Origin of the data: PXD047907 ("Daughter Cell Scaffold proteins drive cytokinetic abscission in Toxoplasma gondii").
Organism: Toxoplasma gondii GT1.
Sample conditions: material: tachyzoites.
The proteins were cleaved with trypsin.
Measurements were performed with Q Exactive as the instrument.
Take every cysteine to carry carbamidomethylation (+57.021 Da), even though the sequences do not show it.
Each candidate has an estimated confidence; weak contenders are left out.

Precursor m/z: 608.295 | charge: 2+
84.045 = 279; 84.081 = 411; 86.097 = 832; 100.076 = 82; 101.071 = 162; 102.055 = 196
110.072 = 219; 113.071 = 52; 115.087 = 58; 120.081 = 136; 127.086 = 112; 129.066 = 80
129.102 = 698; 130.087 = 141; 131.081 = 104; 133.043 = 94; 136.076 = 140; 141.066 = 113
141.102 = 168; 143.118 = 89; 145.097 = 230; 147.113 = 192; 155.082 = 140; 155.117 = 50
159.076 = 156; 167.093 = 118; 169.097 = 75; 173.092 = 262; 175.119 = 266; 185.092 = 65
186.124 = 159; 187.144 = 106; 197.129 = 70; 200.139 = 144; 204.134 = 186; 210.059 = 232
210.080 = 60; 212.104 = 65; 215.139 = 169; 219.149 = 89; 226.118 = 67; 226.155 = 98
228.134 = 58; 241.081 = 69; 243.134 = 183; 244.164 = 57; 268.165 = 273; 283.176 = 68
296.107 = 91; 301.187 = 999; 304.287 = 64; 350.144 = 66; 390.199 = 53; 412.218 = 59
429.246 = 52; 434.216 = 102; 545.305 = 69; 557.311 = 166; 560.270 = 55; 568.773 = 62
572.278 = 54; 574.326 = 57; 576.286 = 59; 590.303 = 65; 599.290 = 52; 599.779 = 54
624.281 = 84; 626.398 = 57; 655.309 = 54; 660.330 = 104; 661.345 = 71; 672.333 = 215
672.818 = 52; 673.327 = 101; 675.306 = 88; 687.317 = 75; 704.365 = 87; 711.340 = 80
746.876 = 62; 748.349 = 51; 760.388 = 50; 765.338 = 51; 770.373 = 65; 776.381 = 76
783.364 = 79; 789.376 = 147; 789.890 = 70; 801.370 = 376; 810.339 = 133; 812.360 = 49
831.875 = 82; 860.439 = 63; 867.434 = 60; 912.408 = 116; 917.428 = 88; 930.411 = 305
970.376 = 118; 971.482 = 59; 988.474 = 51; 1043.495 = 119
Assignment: ATLEEDGAQPGK, 99%
Elemental formula: C50H82N14O21
Theoretical neutral mass: 1214.5779 Da
Bonds covered: 9 of 11
Taxon: Toxoplasma gondii
Stretches of unproven order: A1-T2, G7-A8
Labelled peaks: 301.187 = y3, 86.097 = imm. L/I, 129.102 = y1-H2O, 84.081 = imm. K-NH3, 801.370 = y8, 930.411 = y9, 84.045 = imm. E-H2O, 268.165 = b3-H2O, 173.092 = b2, 145.097 = a2, 672.333 = y7, 102.055 = imm. E, 147.113 = y1, 204.134 = y2, 557.311 = y6, 101.071 = imm. Q, 186.124 = y2-H2O, 130.087 = y1-NH3, 155.082 = b2-H2O, 1043.495 = y10, 912.408 = y9-H2O, 783.364 = y8-H2O, 283.176 = y3-H2O, 412.218 = y4-NH3, 655.309 = y7-NH3, 599.779 = prec-NH3++, 429.246 = y4, 599.290 = prec-H2O++